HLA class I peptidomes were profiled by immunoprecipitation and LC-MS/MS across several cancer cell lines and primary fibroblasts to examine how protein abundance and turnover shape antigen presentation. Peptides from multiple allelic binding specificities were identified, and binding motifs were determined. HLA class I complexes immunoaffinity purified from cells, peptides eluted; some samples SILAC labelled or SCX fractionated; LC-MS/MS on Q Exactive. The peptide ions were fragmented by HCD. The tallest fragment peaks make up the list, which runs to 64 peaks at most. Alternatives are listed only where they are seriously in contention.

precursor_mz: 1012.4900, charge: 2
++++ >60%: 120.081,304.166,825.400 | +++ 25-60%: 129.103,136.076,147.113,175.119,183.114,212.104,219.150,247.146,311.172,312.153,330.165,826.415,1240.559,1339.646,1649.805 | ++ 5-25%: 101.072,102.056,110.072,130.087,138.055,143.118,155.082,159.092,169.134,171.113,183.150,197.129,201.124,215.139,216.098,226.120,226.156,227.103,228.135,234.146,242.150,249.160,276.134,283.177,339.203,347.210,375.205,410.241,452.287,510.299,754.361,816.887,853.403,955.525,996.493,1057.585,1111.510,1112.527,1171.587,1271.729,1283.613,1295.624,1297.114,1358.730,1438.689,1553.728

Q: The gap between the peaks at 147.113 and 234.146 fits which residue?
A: Taking the difference yields 87.033, in agreement with serine (S), residue mass 87.032.

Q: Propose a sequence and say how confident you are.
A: VFGAPNVVEDEIDQ[Deamidated]YLSK (0.90)

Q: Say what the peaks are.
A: imm(E) at 102.056, imm(F) at 120.081, y1-H2O at 129.103, y1-NH3 at 130.087, imm(Y) at 136.076, y1 at 147.113, LS-H2O internal at 183.114, LS internal at 201.124, PN internal at 212.104, a2 at 219.150, GAP internal at 226.120, y2 at 234.146, b2 at 247.146, FGA internal at 276.134, b3 at 304.166, PNV internal at 311.172, a4 at 347.210, b4 at 375.205, PNVV internal at 410.241, y4 at 510.299, y6 at 754.361, y14-NH3²⁺ at 816.887, y14²⁺ at 825.400, y8 at 996.493, y9 at 1111.510, y10 at 1240.559, y11 at 1339.646, y12 at 1438.689, y14 at 1649.805

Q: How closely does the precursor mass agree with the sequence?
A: The m/z should be 1012.4966 in theory, so the error is -6.5 ppm.

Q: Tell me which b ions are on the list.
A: b2, b3 and b4.

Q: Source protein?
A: Nuclear protein localization protein 4 homolog (NPLOC4, Q8TAT6), residues 99 to 116.

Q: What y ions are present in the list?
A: y1, y2, y4, y6, y8, y9, y10, y11, y12 and y14.